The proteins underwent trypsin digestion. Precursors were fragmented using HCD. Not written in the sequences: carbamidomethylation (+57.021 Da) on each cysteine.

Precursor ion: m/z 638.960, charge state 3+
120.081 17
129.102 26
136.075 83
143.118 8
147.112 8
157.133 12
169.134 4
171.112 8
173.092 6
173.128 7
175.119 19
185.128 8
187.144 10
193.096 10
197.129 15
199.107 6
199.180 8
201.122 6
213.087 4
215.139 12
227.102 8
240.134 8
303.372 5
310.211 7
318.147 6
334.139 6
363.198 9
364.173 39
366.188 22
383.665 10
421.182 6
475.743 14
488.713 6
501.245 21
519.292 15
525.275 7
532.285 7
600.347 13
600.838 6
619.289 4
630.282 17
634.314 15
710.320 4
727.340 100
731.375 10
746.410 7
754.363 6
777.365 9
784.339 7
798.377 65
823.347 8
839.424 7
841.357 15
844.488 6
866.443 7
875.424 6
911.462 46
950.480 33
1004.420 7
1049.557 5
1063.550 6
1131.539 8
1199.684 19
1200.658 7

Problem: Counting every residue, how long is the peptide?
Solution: It contains 16 residues.

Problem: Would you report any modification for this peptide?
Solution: The answer is yes: oxidation on M3 and oxidation on M7.

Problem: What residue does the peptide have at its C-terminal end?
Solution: Arginine (R).

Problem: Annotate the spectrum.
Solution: 120.081 = F immonium; 136.075 = Y immonium; 143.118 = a2; 157.133 = internal IA-CO; 171.112 = b2; 173.092 = internal AT; 175.119 = y1; 185.128 = internal IA; 199.107 = internal PE-CO; 227.102 = internal PE; 318.147 = b3; 364.173 = y5²⁺; 501.245 = y3; 619.289 = b6-H2O; 630.282 = y4; 710.320 = y5-NH3; 727.340 = y5; 784.339 = b7; 798.377 = y6; 823.347 = b8-H2O; 841.357 = b8; 911.462 = y7; 1004.420 = b9; 1131.539 = y9

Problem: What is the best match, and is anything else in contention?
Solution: VAM[+15.9949]FATM[+15.9949]GYIAPEYYR [fairly high]

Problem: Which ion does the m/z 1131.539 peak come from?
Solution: The ion at m/z 1131.539 is y9, corresponding to the last 9 residues (GYIAPEYYR), charge 1+.

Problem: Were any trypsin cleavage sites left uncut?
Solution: It has none.